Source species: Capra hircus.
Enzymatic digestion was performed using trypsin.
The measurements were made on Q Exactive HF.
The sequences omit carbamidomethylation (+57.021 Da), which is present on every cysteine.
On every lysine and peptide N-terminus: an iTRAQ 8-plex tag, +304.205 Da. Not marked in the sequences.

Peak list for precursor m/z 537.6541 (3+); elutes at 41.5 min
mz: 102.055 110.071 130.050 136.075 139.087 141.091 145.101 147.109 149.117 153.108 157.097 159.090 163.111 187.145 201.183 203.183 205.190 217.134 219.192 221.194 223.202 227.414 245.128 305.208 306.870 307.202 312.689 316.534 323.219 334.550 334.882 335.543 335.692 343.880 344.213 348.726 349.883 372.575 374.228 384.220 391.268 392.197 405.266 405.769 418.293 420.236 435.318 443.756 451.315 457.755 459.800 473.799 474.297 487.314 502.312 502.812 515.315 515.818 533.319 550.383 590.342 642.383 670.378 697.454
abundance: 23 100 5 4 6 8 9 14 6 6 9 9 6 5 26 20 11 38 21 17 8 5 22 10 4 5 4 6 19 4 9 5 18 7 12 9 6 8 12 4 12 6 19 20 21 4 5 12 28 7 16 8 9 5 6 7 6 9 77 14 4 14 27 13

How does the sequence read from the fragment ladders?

A precursor at m/z 537.6541 with charge 3+ means a neutral mass of 1609.940 Da.

From a start of water plus a proton (19.018), the y ions read from the C-terminal end:
y1 451.315: +432.297 = K(+304.21)
y2 550.383: +99.068 = V
y3 697.454: +147.071 = F
Difference between MH+ and the last y ion: 913.49 = a gap (residues unknown)

The b series goes from the N-terminus, and its starting value is a proton (1.007):
b1 418.293: +417.286 = L/I with the terminal +304.21
b2 533.319: +115.026 = D
b3 670.378: +137.059 = H

b 670.378 plus y 697.454 differs from the neutral mass plus two protons by 244.12 = a gap, perhaps F + P, or L/I + M

Reading, N- to C-terminus: LDH<gap 244.12>FVK (unresolved stretches are given as masses). Each L may be isoleucine.

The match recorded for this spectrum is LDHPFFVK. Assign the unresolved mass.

244.12 = PF (calculated 244.121)
The peptide's calculated mass is 1609.944 Da.

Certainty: 0.99
Peak labels: y1 = 451.315; y2 = 550.383; y3 = 697.454; b1 = 418.293; b2 = 533.319; b3 = 670.378; b3++ = 335.692; b4++ = 384.220; b5++ = 457.755; b2-H2O = 515.315; a3 = 642.383; int(PFF) = 392.197; imm. H = 110.071; tag ion = 305.208